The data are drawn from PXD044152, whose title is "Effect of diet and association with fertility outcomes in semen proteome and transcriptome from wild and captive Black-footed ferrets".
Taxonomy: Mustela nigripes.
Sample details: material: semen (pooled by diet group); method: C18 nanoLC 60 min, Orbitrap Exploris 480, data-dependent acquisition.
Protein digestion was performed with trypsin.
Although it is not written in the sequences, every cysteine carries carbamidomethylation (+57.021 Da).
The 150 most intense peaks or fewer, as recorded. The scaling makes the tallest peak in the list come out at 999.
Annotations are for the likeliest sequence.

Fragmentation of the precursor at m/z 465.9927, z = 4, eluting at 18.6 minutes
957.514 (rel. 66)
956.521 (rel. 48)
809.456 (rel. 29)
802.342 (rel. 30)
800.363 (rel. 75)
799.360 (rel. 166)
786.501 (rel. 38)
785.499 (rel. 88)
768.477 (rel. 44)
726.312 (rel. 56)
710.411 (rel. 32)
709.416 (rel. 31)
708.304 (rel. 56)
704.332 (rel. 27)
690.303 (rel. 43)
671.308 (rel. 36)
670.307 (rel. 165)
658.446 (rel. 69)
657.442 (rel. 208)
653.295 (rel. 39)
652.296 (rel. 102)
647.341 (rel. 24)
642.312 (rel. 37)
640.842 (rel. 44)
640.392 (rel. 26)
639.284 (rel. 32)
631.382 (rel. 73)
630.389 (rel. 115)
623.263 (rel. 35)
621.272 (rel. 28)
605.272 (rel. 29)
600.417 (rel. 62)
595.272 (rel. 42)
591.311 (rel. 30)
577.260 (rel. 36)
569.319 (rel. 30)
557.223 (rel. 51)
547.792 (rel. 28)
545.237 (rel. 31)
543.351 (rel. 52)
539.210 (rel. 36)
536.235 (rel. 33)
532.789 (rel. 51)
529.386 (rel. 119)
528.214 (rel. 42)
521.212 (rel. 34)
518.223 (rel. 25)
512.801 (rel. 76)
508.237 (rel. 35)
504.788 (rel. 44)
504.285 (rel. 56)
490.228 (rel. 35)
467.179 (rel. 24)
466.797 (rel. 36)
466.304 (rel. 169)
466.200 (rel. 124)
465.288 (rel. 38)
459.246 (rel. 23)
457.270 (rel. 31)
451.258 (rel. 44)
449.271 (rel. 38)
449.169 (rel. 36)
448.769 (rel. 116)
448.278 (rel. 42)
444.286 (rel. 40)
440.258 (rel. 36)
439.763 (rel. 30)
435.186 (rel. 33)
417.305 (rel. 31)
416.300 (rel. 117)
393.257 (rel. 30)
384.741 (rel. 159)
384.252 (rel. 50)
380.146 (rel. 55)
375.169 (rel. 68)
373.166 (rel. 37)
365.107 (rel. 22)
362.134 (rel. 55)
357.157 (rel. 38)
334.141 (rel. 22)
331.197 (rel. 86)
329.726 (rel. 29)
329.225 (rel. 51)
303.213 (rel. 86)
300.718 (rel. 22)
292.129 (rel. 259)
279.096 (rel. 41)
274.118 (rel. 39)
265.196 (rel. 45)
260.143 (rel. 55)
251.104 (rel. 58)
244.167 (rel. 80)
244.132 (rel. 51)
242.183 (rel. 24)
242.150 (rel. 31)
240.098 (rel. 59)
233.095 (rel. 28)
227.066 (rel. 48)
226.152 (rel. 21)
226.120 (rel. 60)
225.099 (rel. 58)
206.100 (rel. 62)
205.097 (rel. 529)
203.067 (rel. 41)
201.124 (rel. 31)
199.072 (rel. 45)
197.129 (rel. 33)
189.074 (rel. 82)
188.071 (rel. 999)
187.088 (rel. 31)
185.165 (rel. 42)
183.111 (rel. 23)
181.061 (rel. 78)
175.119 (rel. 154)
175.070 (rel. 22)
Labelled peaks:
175.119  y1
303.213  y2
416.300  y3
529.386  y4
265.196  y4²⁺
600.417  y5
300.718  y5²⁺
657.442  y6
329.225  y6²⁺
785.499  y7
393.257  y7²⁺
768.477  y7-NH3
384.741  y7-NH3²⁺
448.769  y8-NH3²⁺
512.801  y9-H2O²⁺
227.066  b2-H2O
557.223  b5-H2O
670.307  b6-H2O
802.342  b7-NH3
242.150  int. GAL
329.726  y6²⁺ M+1
417.305  y3 M+1
449.271  y8-NH3²⁺ M+1
658.446  y6 M+1
671.308  b6-H2O M+1
786.501  y7 M+1
Possible sequences:
- EDSDKLMEQQGALLKR (prob. 90%)
PTMs: none
Formula: C77H133N23O28S
Theoretical neutral mass: 1859.9411 Da
Precursor error: +0.3 ppm
Intensity explained: 25%
Bonds covered: 7 of 15
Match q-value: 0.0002
Protein match: Outer dense fiber protein 2 (ODF2, A0A8U0SXH3)
Residues: 364-379
Neutral mass: 1859.942 Da